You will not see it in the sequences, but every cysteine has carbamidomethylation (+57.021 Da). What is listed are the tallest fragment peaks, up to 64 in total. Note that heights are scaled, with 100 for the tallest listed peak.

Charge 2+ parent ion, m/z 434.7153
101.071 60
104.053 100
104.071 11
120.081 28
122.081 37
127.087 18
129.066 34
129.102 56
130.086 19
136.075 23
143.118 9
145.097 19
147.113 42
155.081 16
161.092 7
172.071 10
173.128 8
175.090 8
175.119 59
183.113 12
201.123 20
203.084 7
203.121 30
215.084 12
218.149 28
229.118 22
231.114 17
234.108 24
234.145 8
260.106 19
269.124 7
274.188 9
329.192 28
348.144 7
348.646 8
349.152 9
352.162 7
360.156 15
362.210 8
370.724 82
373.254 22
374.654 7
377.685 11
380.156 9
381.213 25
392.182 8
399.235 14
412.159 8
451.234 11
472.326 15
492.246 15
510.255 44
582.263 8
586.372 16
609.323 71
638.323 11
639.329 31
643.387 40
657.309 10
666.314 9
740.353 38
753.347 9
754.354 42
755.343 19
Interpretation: GAMVEYAK 99%
Chemical formula: C38H61N9O12S; Theoretical neutral mass: 867.4160 Da; Precursor error: +0.0 ppm; Matched intensity: 40%; Bonds covered: 6 of 7; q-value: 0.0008; Observed mass: 867.416 Da; Order taken from the database: G1-A2
Labelled peaks: 101.071 [a2], 104.053 [immonium M], 129.066 [b2], 129.102 [y1-H2O], 130.086 [y1-NH3], 136.075 [immonium Y], 147.113 [y1], 201.123 [y2-NH3], 218.149 [y2], 260.106 [b3], 360.156 [internal-MVE], 381.213 [y3], 392.182 [internal-VEY], 492.246 [y4-H2O], 510.255 [y4], 609.323 [y5]

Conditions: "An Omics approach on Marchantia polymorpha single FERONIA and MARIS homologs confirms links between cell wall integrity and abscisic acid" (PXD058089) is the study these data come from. Organism of origin: Marchantia polymorpha. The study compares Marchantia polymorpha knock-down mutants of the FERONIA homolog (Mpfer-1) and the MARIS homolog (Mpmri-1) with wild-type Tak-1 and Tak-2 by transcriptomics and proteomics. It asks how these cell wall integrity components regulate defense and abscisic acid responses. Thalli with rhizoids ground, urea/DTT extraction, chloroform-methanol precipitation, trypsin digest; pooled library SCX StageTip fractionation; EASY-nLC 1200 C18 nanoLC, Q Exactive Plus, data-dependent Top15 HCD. Sample details: run type: fraction series; material: thallus with rhizoids; pooled conditions: Tak-1, Tak-2, Mpfer-1, Mpmri-1; extract: strong cation exchange fractionation; fraction: SCX fraction 6. Cleavage enzyme: trypsin. Acquisition: HCD on Q Exactive Plus.